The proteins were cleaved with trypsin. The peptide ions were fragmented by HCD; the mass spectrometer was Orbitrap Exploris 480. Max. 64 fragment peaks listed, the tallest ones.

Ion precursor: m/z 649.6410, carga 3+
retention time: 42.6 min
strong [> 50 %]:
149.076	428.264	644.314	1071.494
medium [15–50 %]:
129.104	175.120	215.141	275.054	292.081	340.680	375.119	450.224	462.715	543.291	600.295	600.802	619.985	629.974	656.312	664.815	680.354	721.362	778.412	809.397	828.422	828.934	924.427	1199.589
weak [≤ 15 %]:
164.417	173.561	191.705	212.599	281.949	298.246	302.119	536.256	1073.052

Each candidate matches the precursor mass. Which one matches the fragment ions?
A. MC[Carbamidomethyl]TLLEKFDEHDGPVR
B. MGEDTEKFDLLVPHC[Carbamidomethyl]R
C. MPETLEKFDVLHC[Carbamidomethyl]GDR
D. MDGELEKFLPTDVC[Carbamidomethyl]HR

Final answer: A, MC[Carbamidomethyl]TLLEKFDEHDGPVR. Matched b and y fragment ions: 16 for A, 1 for B, 1 for C and 1 for D.

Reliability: 99%
Identified fragments:
| m/z | ion |
|---|---|
| 175.120 | y1 |
| 215.141 | internal TL |
| 292.081 | b2 |
| 340.680 | y6++ |
| 375.119 | b3-H2O |
| 428.264 | y4 |
| 462.715 | y8++ |
| 536.256 | y9++ |
| 543.291 | y5 |
| 600.295 | y10++ |
| 600.802 | y10++ isotope |
| 656.312 | y11-NH3++ |
| 664.815 | y11++ |
| 680.354 | y6 |
| 721.362 | y12++ |
| 809.397 | y7 |
| 828.422 | y14++ |
| 924.427 | y8 |
| 1071.494 | y9 |
| 1199.589 | y10 |